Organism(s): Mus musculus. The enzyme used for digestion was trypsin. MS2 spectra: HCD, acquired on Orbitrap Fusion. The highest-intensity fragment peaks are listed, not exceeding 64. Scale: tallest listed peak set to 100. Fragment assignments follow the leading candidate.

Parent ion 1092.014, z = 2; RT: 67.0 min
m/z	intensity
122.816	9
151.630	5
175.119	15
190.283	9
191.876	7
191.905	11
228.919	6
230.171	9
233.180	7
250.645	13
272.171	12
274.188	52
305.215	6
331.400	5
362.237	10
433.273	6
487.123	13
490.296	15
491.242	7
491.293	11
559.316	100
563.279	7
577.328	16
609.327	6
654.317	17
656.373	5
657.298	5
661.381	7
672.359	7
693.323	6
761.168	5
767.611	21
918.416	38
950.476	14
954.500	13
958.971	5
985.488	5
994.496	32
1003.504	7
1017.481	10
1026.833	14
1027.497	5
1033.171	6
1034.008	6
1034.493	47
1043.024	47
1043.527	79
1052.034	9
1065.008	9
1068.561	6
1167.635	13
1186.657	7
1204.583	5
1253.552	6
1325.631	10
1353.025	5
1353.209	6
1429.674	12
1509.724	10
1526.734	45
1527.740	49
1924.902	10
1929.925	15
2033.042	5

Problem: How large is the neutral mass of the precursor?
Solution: From (m/z − 1.00728) × 2 we get 2182.013 Da.

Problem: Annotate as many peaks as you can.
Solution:
mz,ion
175.119,y1 +R
274.188,y2 +V
563.279,y5 +SSD
918.416,y8 +PEE
1017.481,y9 +V
1429.674,y13
1526.734,y14 +P
362.237,b1 +(+304.21)-G
490.296,b2 +Q
657.298,b3 +S(+79.97)
559.316,b3-H3PO4
656.373,b4-H3PO4
1068.561,b8-H3PO4
1167.635,b9-H3PO4
1043.024,p-H3PO4 2+
609.327,int. PPESVV
305.215,whole tag
1043.527,p-H3PO4 2+ isotope
1527.740,y14 isotope

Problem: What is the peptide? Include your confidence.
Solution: (+304.21)-GQS(+79.97)PPESVVPEESSDVR
Chance of being right: 0.99